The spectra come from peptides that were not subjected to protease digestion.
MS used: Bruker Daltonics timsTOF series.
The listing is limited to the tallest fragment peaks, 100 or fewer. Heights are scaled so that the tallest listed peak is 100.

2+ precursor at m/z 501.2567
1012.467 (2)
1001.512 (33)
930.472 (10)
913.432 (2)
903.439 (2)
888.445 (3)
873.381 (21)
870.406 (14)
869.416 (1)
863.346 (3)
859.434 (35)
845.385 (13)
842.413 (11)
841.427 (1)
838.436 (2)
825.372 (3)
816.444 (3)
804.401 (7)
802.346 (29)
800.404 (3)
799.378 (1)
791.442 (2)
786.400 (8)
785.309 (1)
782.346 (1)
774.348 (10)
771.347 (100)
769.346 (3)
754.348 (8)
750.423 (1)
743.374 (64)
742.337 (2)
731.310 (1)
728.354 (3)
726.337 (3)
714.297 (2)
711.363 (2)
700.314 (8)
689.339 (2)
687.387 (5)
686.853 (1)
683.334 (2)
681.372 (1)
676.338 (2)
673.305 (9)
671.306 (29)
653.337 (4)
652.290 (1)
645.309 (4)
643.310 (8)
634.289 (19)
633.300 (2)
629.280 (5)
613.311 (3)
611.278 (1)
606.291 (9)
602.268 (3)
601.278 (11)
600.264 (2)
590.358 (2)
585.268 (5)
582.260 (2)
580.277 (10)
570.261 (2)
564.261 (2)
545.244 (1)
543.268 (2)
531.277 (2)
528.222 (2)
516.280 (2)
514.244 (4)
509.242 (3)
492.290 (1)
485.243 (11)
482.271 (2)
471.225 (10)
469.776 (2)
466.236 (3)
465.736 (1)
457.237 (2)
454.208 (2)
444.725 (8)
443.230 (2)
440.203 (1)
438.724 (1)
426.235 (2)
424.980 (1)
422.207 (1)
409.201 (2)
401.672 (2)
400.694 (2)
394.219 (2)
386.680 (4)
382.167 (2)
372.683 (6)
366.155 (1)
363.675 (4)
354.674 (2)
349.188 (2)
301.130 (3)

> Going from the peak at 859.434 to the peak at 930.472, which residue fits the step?
The spacing comes out at 71.038. That corresponds to alanine (A), residue mass 71.037.

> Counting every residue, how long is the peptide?
9 amino acid residues.

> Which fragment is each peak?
{"a_5": 443.230, "y_8 2+": 465.736, "b_5": 471.225, "int. GRYH": 514.244, "a_6": 606.291, "b_6": 634.289, "y_5": 687.387, "b_7": 771.347, "y_7-H2O": 841.427, "y_7-NH3": 842.413, "y_7": 859.434, "b_8": 870.406, "y_8-NH3": 913.432, "y_8": 930.472, "precursor": 1001.512}

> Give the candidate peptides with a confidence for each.
AADGRYHVL (0.99)